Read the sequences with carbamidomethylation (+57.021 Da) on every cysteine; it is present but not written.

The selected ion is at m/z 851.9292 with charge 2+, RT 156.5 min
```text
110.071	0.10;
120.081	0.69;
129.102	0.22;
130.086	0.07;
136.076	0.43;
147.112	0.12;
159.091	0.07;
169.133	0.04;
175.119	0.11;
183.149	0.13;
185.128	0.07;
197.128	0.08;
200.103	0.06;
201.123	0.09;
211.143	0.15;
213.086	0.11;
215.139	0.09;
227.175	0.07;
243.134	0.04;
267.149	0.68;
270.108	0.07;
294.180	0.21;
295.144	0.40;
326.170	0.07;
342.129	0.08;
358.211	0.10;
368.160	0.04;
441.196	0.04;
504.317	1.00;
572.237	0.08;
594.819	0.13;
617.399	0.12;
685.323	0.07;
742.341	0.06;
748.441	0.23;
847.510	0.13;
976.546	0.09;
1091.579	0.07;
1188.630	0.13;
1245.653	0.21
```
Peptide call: FFYGPDEVMIPLFK, 0.99
Formula: C85H119N15O20S
Backbone bonds with an ion: 11 of 13
Order not shown by the fragments: P11-L12
Fragment matches: 120.081: imm. F | 129.102: y1-H2O | 130.086: y1-NH3 | 136.076: imm. Y | 147.112: y1 | 183.149: int(IP-CO) | 211.143: int(IP) | 213.086: int(PD) | 267.149: a2 | 270.108: int(GPD) | 294.180: y2 | 295.144: b2 | 342.129: int(PDE) | 358.211: int(PLF) | 368.160: int(FYG) | 441.196: int(PDEV) | 504.317: y4 | 572.237: int(PDEVM) | 594.819: y10++ | 617.399: y5 | 685.323: int(PDEVMI) | 748.441: y6 | 847.510: y7 | 976.546: y8 | 1091.579: y9 | 1188.630: y10 | 1245.653: y11

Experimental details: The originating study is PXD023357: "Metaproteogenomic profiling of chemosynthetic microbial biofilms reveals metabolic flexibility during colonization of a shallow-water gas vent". Digestion was done with trypsin.